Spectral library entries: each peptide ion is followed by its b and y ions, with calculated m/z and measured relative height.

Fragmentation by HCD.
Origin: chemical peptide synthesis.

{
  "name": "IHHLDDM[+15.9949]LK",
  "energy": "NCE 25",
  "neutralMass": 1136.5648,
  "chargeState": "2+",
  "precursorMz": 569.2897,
  "msms": [[147.113, 0.05, "y1"], [251.150, 1.00, "b2"], [260.197, 0.02, "y2"], [366.177, 0.01, "b6²⁺"], [388.209, 0.20, "b3"], [407.232, 0.06, "y3"], [439.695, 0.04, "b7²⁺"], [444.218, 0.37, "y7²⁺"], [496.237, 0.01, "b8²⁺"], [501.293, 0.04, "b4"], [512.748, 0.65, "y8²⁺"], [522.259, 0.08, "y4"], [616.320, 0.05, "b5"], [637.286, 0.10, "y5"], [731.347, 0.04, "b6"], [750.370, 0.24, "y6"], [878.383, 0.03, "b7"], [887.429, 0.97, "y7"], [991.467, 0.04, "b8"], [1024.488, 0.01, "y8"]]
}

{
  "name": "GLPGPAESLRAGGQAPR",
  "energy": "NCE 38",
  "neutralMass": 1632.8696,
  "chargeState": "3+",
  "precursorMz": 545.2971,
  "msms": [[171.113, 0.03, "b2"], [175.119, 0.05, "y1"], [272.172, 0.05, "y2"], [343.209, 0.01, "y3"], [463.270, 0.01, "y9²⁺"], [506.786, 0.18, "y10²⁺"], [528.289, 0.01, "y5"], [571.307, 0.20, "y11²⁺"], [585.310, 0.05, "y6"], [606.826, 0.37, "y12²⁺"], [646.341, 0.02, "b14²⁺"], [655.352, 0.40, "y13²⁺"], [656.347, 0.17, "y7"], [683.863, 1.00, "y14²⁺"], [732.389, 0.30, "y15²⁺"]]
}

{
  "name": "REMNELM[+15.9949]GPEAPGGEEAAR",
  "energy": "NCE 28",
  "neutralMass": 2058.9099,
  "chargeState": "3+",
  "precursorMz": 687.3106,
  "msms": [[175.119, 0.04, "y1"], [330.642, 0.03, "b5²⁺"], [393.691, 0.37, "y8²⁺"], [429.209, 0.07, "y9²⁺"], [446.236, 0.02, "y4"], [460.702, 0.04, "b7²⁺"], [489.213, 0.04, "b8²⁺"], [531.234, 0.03, "b4"], [542.257, 0.08, "y11²⁺"], [570.768, 0.05, "y12²⁺"], [602.260, 0.06, "b10²⁺"], [632.300, 0.07, "y6"], [637.779, 0.03, "b11²⁺"], [660.277, 0.17, "b5"], [689.321, 0.11, "y7"], [773.361, 0.19, "b6"], [786.374, 1.00, "y8"], [857.411, 0.15, "y9"], [920.396, 0.30, "b7"], [977.418, 0.22, "b8"], [986.454, 0.03, "y10"], [1083.506, 0.08, "y11"], [1140.528, 0.12, "y12"], [1203.513, 0.04, "b10"], [1274.550, 0.12, "b11"]]
}

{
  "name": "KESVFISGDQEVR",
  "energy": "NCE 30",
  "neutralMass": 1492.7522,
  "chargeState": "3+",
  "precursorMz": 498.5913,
  "msms": [[175.119, 0.15, "y1"], [258.145, 0.08, "b2"], [266.148, 0.03, "y4²⁺"], [274.187, 0.13, "y2"], [323.661, 0.03, "y5²⁺"], [345.177, 0.02, "b3"], [352.172, 0.01, "y6²⁺"], [395.688, 0.09, "y7²⁺"], [396.219, 0.02, "b7²⁺"], [403.230, 0.23, "y3"], [444.245, 0.17, "b4"], [452.230, 0.01, "y8²⁺"], [531.289, 0.32, "y4"], [591.314, 0.75, "b5"], [646.315, 0.21, "y5"], [703.337, 0.56, "y6"], [704.398, 0.21, "b6"], [790.369, 1.00, "y7"], [848.451, 0.01, "b8"], [903.453, 0.06, "y8"], [963.478, 0.03, "b9"]]
}

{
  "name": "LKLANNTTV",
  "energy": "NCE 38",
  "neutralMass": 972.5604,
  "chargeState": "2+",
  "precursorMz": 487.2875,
  "msms": [[118.086, 0.97, "y1"], [219.134, 1.00, "y2"], [242.186, 0.63, "b2"], [270.679, 0.02, "b5²⁺"], [320.182, 0.02, "y3"], [327.700, 0.04, "b6²⁺"], [355.270, 0.30, "b3"], [378.224, 0.02, "b7²⁺"], [426.307, 0.17, "b4"], [540.350, 0.14, "b5"], [654.393, 0.16, "b6"], [755.441, 0.06, "b7"], [856.489, 0.02, "b8"], [860.484, 0.02, "y8"]]
}

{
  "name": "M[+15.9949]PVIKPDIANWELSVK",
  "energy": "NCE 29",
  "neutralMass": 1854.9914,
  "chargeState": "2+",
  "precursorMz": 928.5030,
  "msms": [[147.113, 0.12, "y1"], [245.095, 0.41, "b2"], [246.181, 0.09, "y2"], [333.213, 0.21, "y3"], [344.164, 0.78, "b3"], [446.297, 0.17, "y4"], [457.248, 0.46, "b4"], [548.297, 0.02, "b10²⁺"], [575.340, 0.08, "y5"], [585.343, 0.11, "b5"], [636.335, 0.03, "y11²⁺"], [641.337, 0.06, "b11²⁺"], [700.383, 0.11, "y12²⁺"], [705.858, 0.12, "b12²⁺"], [756.925, 0.04, "y13²⁺"], [761.419, 0.05, "y6"], [762.400, 0.06, "b13²⁺"], [797.423, 0.12, "b7"], [805.916, 0.03, "b14²⁺"], [854.985, 0.07, "y15²⁺"], [875.462, 0.07, "y7"], [910.507, 0.03, "b8"], [946.499, 0.09, "y8"], [981.544, 0.02, "b9"], [1059.583, 0.10, "y9"], [1095.587, 0.06, "b10"], [1174.610, 0.04, "y10"], [1271.663, 1.00, "y11"], [1281.666, 0.02, "b11"], [1399.758, 0.30, "y12"], [1410.709, 0.02, "b12"], [1512.842, 0.17, "y13"], [1523.793, 0.02, "b13"], [1610.825, 0.01, "b14"], [1611.911, 0.04, "y14"]]
}

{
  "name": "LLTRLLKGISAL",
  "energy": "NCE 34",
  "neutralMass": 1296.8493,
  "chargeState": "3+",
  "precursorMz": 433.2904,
  "msms": [[132.102, 1.00, "y1"], [203.139, 0.20, "y2"], [227.175, 0.16, "b2"], [242.666, 0.01, "b4²⁺"], [290.171, 0.05, "y3"], [299.208, 0.03, "b5²⁺"], [328.223, 0.01, "b3"], [355.750, 0.01, "b6²⁺"], [419.797, 0.01, "b7²⁺"], [448.308, 0.12, "b8²⁺"], [484.324, 0.18, "b4"], [485.824, 0.01, "y9²⁺"], [504.850, 0.04, "b9²⁺"], [536.348, 0.19, "y10²⁺"], [548.366, 0.02, "b10²⁺"], [583.885, 0.04, "b11²⁺"], [588.372, 0.02, "y6"], [592.890, 0.13, "y11²⁺"], [597.408, 0.14, "b5"], [701.456, 0.01, "y7"], [710.492, 0.18, "b6"], [814.540, 0.01, "y8"], [838.587, 0.07, "b7"], [895.609, 0.07, "b8"], [1008.693, 0.01, "b9"], [1071.688, 0.01, "y10"]]
}

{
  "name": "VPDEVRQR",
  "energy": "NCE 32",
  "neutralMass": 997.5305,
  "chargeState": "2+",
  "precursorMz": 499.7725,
  "msms": [[175.119, 0.69, "y1"], [279.677, 0.15, "y4²⁺"], [303.178, 0.11, "y2"], [344.198, 0.56, "y5²⁺"], [401.712, 0.30, "y6²⁺"], [450.238, 1.00, "y7²⁺"], [802.417, 0.12, "y6"]]
}

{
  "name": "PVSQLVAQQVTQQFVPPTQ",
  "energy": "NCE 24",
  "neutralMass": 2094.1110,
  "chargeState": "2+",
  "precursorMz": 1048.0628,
  "msms": [[147.076, 0.01, "y1"], [197.128, 0.01, "b2"], [248.124, 0.01, "y2"], [345.177, 0.02, "y3"], [412.219, 0.01, "b4"], [442.230, 1.00, "y4"], [525.303, 0.02, "b5"], [541.298, 0.02, "y5"], [624.372, 0.03, "b6"], [695.409, 0.01, "b7"], [823.467, 0.02, "b8"], [951.526, 0.02, "b9"], [1050.594, 0.03, "b10"], [1151.642, 0.01, "b11"], [1279.700, 0.02, "b12"], [1407.759, 0.02, "b13"], [1554.828, 0.03, "b14"], [1653.896, 0.18, "b15"]]
}

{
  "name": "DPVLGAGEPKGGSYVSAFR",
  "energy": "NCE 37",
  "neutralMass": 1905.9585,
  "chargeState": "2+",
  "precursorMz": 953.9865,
  "msms": [[175.119, 0.10, "y1"], [213.087, 0.33, "b2"], [312.155, 0.55, "b3"], [322.187, 0.03, "y2"], [393.224, 0.02, "y3"], [425.239, 0.10, "b4"], [480.257, 0.09, "y4"], [482.261, 0.12, "b5"], [536.283, 0.07, "y10²⁺"], [553.298, 0.04, "b6"], [579.325, 0.06, "y5"], [584.809, 0.15, "y11²⁺"], [610.320, 0.05, "b7"], [713.360, 0.03, "y14²⁺"], [739.362, 0.03, "b8"], [741.870, 0.07, "y15²⁺"], [742.388, 0.05, "y6"], [798.412, 0.07, "y16²⁺"], [829.420, 0.04, "y7"], [886.442, 0.07, "y8"], [896.473, 0.06, "y18²⁺"], [943.463, 0.41, "y9"], [1071.558, 0.08, "y10"], [1168.611, 1.00, "y11"], [1297.654, 0.07, "y12"], [1354.675, 0.26, "y13"], [1425.712, 0.12, "y14"], [1482.734, 0.44, "y15"], [1595.818, 0.19, "y16"]]
}

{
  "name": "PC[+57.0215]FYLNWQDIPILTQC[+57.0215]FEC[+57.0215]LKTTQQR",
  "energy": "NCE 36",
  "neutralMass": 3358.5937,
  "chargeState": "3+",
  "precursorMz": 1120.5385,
  "msms": [[175.119, 0.40, "y1"], [258.091, 1.00, "b2"], [303.178, 0.08, "y2"], [405.159, 0.64, "b3"], [532.284, 0.15, "y4"], [568.222, 0.41, "b4"], [633.331, 0.49, "y5"], [681.307, 0.15, "b5"], [761.426, 0.26, "y6"], [795.349, 0.12, "b6"], [850.398, 0.11, "y13²⁺"], [1012.009, 0.23, "y16²⁺"], [1034.541, 0.36, "y8"], [1163.584, 0.16, "y9"], [1310.652, 0.25, "y10"], [1470.683, 0.31, "y11"]]
}

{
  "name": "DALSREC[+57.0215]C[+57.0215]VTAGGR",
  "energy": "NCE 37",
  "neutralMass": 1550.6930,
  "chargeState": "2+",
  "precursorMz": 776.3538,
  "msms": [[175.119, 0.32, "y1"], [187.071, 0.20, "b2"], [232.140, 0.05, "y2"], [289.162, 0.12, "y3"], [300.155, 0.11, "b3"], [360.199, 0.11, "y4"], [387.187, 0.05, "b4"], [461.247, 0.19, "y5"], [496.700, 0.02, "b8²⁺"], [543.289, 0.06, "b5"], [560.315, 0.08, "y6"], [583.264, 0.03, "y10²⁺"], [596.758, 0.02, "b10²⁺"], [626.780, 0.05, "y11²⁺"], [672.331, 0.03, "b6"], [683.322, 0.05, "y12²⁺"], [718.840, 1.00, "y13²⁺"], [720.346, 0.14, "y7"], [832.362, 0.08, "b7"], [880.376, 0.20, "y8"], [992.392, 0.11, "b8"], [1009.419, 0.27, "y9"], [1091.461, 0.07, "b9"], [1192.509, 0.08, "b10"]]
}

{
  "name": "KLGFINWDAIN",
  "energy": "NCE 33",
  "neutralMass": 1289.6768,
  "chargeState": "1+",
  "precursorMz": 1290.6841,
  "msms": [[133.061, 0.03, "y1"], [242.186, 0.08, "b2"], [246.145, 0.04, "y2"], [299.208, 0.09, "b3"], [446.276, 0.32, "b4"], [559.360, 0.99, "b5"], [673.403, 0.50, "b6"], [732.331, 0.05, "y6"], [859.482, 0.61, "b7"], [974.509, 1.00, "b8"], [1045.547, 0.84, "b9"], [1158.631, 0.82, "b10"]]
}

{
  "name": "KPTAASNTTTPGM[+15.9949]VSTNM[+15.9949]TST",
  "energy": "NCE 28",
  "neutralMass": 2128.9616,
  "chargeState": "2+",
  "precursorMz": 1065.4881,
  "msms": [[226.155, 0.07, "b2"], [398.240, 0.07, "b4"], [455.181, 0.11, "y4"], [469.277, 0.11, "b5"], [569.224, 0.10, "y5"], [670.352, 0.09, "b7"], [757.303, 0.06, "y7"], [771.400, 0.09, "b8"], [856.372, 0.07, "y8"], [872.447, 0.27, "b9"], [911.919, 0.08, "b18²⁺"], [973.495, 1.00, "b10"], [1157.481, 0.41, "y11"], [1258.529, 0.06, "y12"], [1274.604, 0.13, "b13"], [1373.673, 0.25, "b14"], [1561.753, 0.04, "b16"]]
}